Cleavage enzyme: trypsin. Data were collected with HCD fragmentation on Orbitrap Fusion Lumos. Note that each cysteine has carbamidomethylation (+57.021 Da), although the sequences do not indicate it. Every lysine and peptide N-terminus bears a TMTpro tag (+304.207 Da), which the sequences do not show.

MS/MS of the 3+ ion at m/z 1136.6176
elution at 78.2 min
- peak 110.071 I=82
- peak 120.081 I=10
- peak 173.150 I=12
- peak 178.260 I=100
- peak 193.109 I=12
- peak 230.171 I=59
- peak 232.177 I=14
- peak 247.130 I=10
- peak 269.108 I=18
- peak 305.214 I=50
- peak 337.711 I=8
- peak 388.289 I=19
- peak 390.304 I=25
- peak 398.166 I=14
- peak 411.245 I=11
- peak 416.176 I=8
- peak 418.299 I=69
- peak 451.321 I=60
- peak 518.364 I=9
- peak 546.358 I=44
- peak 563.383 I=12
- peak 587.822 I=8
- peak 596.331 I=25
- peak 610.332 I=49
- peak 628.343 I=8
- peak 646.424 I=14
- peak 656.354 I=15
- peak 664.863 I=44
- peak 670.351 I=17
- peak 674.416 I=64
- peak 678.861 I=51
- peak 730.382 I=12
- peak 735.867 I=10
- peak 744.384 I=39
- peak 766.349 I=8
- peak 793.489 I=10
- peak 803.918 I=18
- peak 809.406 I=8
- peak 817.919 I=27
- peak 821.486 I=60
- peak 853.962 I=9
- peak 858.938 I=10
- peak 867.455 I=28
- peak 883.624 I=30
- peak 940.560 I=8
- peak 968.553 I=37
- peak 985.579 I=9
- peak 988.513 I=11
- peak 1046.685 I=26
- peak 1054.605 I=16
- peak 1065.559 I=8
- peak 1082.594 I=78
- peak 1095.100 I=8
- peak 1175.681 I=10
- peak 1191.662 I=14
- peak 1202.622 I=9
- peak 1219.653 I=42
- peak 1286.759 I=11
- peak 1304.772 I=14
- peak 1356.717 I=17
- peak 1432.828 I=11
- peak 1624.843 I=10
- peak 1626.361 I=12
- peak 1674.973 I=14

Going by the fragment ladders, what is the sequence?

In neutral form, the 3+ precursor at m/z 1136.6176 has a mass of 3406.831 Da.

The y-ion series, read from the C-terminus, with a start of 19.018 (water plus a proton):
y1 451.321: +432.303 = K(+304.21)
y2 883.624: +432.303 = K(+304.21)
y3 1046.685: +163.061 = Y
y5 1304.772: +258.087 = tentatively E + E
y6 1432.828: +128.056 = Q
Delta mass, final y ion to intact peptide (MH+): 1975.01 = a stretch of undetermined residues

b ions: N-terminus first, starting mass one proton (1.007):
b1 418.299: +417.292 = L/I with the terminal +304.21
b2 546.358: +128.059 = Q
b3 674.416: +128.058 = Q
b4 821.486: +147.070 = F
b5 968.553: +147.067 = F
b6 1082.594: +114.041 = N
b7 1219.653: +137.059 = H
b8 1356.717: +137.064 = H

Across the two ladders, b 1356.717 to the complement of y 1432.828: 619.30 = a stretch of undetermined residues

Result: LQQFFNHH[619.30 Da]Q[258.087 Da]YKK, incomplete where a mass is shown. Read L as L or I.

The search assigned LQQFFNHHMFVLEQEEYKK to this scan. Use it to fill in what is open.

Gap 619.30 -> MFVLE (619.304)
Gap 258.087 -> EE (258.085)
Peptide mass: 3406.832 Da (calculated).

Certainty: confident, 99%
Peak annotations: 110.071 -> immonium H; 120.081 -> immonium F; 269.108 -> internal HM; 305.214 -> cleaved tag; 390.304 -> a1; 416.176 -> internal HMF; 418.299 -> b1; 451.321 -> y1; 518.364 -> a2; 546.358 -> b2; 610.332 -> b7^2+; 646.424 -> a3; 670.351 -> b8-NH3^2+; 674.416 -> b3; 678.861 -> b8^2+; 735.867 -> b9-NH3^2+; 744.384 -> b9^2+; 793.489 -> a4; 809.406 -> b10-NH3^2+; 817.919 -> b10^2+; 821.486 -> b4; 858.938 -> b11-NH3^2+; 867.455 -> b11^2+; 883.624 -> y2; 940.560 -> a5; 968.553 -> b5; 988.513 -> b13^2+; 1046.685 -> y3; 1054.605 -> a6; 1082.594 -> b6; 1095.100 -> y12^2+; 1191.662 -> a7; 1202.622 -> b7-NH3; 1219.653 -> b7; 1286.759 -> y5-H2O; 1304.772 -> y5; 1356.717 -> b8; 1432.828 -> y6